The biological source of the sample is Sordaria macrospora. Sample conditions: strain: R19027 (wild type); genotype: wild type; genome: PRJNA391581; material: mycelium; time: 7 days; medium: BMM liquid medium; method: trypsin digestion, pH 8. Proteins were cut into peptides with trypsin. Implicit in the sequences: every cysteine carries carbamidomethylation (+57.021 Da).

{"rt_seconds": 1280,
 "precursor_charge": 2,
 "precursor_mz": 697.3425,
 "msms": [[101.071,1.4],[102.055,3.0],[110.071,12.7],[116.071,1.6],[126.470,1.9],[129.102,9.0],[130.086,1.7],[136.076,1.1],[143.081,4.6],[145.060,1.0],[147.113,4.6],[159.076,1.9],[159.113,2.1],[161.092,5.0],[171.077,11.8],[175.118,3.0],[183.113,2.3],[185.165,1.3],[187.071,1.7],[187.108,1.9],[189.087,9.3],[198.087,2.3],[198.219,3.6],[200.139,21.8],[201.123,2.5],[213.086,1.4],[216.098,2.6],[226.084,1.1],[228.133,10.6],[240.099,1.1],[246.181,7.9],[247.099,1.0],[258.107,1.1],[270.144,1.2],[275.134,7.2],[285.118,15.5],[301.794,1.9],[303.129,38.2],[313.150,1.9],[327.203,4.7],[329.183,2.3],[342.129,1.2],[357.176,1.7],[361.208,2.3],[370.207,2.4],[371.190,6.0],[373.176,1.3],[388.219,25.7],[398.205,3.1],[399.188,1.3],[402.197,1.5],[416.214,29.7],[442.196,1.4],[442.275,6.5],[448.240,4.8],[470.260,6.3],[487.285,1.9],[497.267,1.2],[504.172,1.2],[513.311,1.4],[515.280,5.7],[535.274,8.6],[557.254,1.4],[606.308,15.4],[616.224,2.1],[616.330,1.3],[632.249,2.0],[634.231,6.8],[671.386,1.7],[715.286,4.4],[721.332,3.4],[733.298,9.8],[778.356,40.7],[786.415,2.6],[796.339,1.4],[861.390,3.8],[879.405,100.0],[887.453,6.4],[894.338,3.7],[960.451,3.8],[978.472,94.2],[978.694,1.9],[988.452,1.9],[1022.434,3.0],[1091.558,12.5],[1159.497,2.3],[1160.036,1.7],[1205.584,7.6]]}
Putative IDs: {"STNIVTGDASSDVK": "near certain, 99%"}
PTMs: none
Formula: C56H96N16O25
Calculated monoisotopic mass: 1392.6733 Da
Precursor mass error: -2.0 ppm
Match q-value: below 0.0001
Source protein: Cytoplasmic tRNA 2-thiolation protein 1 (NCS6, A0A8S8ZIL6)
Organism: Sordaria macrospora
Peak identities: 879.405 (y9+), 978.472 (y10+), 778.356 (y8+), 303.129 (b3+), 416.214 (b4+), 388.219 (a4+), 200.139 (internal-NI-CO), 285.118 (b3-H2O+), 606.308 (y6+), 1091.558 (y11+), 171.077 (b2-H2O+), 228.133 (internal-NI), 189.087 (b2+), 129.102 (y1-H2O+), 535.274 (y5+), 246.181 (y2+), 275.134 (a3+), 515.280 (b5+), 161.092 (a2+), 448.240 (y4+), 327.203 (internal-NIV), 147.113 (y1+), 861.390 (y9-H2O+), 721.332 (y7+), 398.205 (b4-H2O+), 216.098 (internal-TN), 201.123 (internal-VT), 198.087 (internal-TN-H2O), 183.113 (internal-VT-H2O), 361.208 (y3+), 329.183 (internal-TNI), 487.285 (a5+), 159.076 (internal-TG), 187.071 (internal-DA), 130.086 (y1-NH3+), 616.330 (b6+), 399.188 (b4-NH3+), 497.267 (b5-H2O+)